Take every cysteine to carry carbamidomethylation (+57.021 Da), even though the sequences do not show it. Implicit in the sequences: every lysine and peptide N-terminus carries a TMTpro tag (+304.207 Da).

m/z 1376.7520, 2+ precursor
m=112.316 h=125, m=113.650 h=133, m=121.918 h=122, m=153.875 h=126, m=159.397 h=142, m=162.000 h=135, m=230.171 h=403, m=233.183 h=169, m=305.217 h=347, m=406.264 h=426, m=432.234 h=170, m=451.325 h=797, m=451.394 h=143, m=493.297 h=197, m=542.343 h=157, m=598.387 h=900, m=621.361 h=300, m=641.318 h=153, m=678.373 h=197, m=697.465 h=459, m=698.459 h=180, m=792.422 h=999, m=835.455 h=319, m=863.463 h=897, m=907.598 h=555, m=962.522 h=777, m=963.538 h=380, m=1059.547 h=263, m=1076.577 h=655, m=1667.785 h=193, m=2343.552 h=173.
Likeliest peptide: TSQGNAVNPVWEEEPIVFK, almost certain
PTMs: only the fixed ones
Chemical formula: C113[13C]14H196N26[15N]4O37
Calculated monoisotopic mass: 2751.4729 Da
Mass error: +6.0 ppm
Share of listed intensity explained: 71%
Residues whose order the peaks leave open: P9-E14, P15-I16
What each peak is: b5 at 792.422, y2 at 598.387, b6 at 863.463, y1 at 451.325, b7 at 962.522, b8 at 1076.577, y5 at 907.598, y3 at 697.465, b1 at 406.264, whole tag at 305.217, b3 at 621.361, b8-NH3 at 1059.547, b4 at 678.373, b2 at 493.297

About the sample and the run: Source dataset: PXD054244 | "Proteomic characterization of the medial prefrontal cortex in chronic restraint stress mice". organism=Mus musculus. Sample details: material: medial prefrontal cortex. The proteins underwent trypsin digestion. These spectra were measured on Orbitrap Fusion Lumos.